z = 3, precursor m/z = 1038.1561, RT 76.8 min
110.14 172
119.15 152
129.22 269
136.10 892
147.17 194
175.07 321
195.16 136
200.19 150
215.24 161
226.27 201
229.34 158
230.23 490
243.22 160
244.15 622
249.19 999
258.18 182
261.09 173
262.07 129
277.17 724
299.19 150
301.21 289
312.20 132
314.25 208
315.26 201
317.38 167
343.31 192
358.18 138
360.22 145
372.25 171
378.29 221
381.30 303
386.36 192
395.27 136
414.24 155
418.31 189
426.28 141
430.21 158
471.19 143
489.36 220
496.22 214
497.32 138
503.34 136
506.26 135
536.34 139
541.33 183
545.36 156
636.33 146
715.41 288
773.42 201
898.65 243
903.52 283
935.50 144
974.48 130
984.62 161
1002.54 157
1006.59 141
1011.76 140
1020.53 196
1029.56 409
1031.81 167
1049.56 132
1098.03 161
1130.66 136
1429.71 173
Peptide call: YLTQAGEGVMELDYLPSDKVYEDDHPK, 0.90
Elemental formula: C138H206N32O48S
Calculated monoisotopic mass: 3111.4383 Da
Mass error: +2.6 ppm
Neutral mass: 3111.446 Da
Ions assigned:
imm(H) 110.14
y1-H2O 129.22
imm(Y) 136.10
y1 147.17
y2-H2O 226.27
y2 244.15
a2 249.19
b2 277.17
b3-H2O 360.22
b3 378.29
y3 381.30
b4-NH3 489.36
y4 496.22
b4 506.26
y12++ 715.41
y7 903.52
y8 1002.54
y9 1130.66
y12 1429.71

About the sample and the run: The sample is from Salmonella phage SPN3US. Recorded for this sample: material: cells; medium: M9CA medium with glucose. Proteins were proteolysed with trypsin. Mass spectrometer: Orbitrap Fusion Lumos. Fragment m/z values are accurate only to about 0.5.